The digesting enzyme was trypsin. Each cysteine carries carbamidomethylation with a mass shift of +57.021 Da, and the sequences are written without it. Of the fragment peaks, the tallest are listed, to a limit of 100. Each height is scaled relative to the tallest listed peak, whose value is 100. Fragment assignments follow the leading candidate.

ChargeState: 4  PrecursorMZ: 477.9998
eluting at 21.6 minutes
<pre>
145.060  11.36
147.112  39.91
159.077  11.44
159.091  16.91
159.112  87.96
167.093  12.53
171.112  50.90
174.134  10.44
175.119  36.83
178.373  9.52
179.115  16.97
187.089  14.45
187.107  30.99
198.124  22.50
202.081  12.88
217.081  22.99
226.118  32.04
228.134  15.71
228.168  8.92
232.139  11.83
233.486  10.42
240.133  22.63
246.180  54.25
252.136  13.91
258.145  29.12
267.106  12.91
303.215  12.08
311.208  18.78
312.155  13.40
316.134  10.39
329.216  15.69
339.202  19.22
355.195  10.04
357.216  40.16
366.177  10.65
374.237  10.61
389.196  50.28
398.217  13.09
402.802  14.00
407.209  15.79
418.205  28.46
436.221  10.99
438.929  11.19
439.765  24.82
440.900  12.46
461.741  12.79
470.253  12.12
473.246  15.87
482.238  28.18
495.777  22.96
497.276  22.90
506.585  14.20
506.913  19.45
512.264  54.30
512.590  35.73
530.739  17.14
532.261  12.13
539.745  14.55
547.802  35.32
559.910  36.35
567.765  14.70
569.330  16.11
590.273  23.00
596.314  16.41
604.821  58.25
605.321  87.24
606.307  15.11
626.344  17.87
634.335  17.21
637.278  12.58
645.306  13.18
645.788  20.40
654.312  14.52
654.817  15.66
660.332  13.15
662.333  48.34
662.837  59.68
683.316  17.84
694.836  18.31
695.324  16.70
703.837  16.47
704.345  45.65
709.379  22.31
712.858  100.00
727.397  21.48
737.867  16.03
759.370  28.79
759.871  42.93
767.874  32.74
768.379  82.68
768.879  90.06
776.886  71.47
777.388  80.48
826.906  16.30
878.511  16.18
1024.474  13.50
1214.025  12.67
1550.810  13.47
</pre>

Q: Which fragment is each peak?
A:
147.112	y(1)
171.112	b(2)
228.168	y(2)-H2O
240.133	b(3)-H2O
246.180	y(2)
258.145	b(3)
329.216	a(4)
339.202	b(4)-H2O
357.216	b(4)
366.177	int. HEV
439.765	y(7)^2
497.276	y(8)^2
512.264	b(14)^3
547.802	y(9)^2
596.314	y(10)-NH3^2
604.821	y(10)^2
662.333	y(11)^2
662.837	y(11)^2 iso1
704.345	y(12)-NH3^2
712.858	y(12)^2
759.370	b(14)-NH3^2
759.871	b(14)-NH3^2 iso1
767.874	b(14)^2
768.379	y(13)-NH3^2
768.879	y(13)-NH3^2 iso1
776.886	y(13)^2
777.388	y(13)^2 iso1
878.511	y(7)

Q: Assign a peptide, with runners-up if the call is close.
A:
1. LGSVQTDNTDRPIHEVK | 0.99

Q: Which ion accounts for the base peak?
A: The ion observed at m/z 712.858 is y(12)^2. It represents the last 12 residues (TDNTDRPIHEVK), charge 2+.

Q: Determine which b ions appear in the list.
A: b2, b3, b4 and b14.

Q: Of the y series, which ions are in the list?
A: y1, y2, y7, y8, y9, y10, y11, y12 and y13.

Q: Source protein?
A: Peptidyl-prolyl cis-trans isomerase CYP18-2 (CYP18-2, Q9SIH1), residues 140 to 156 (other genes whose proteins hold it: 1).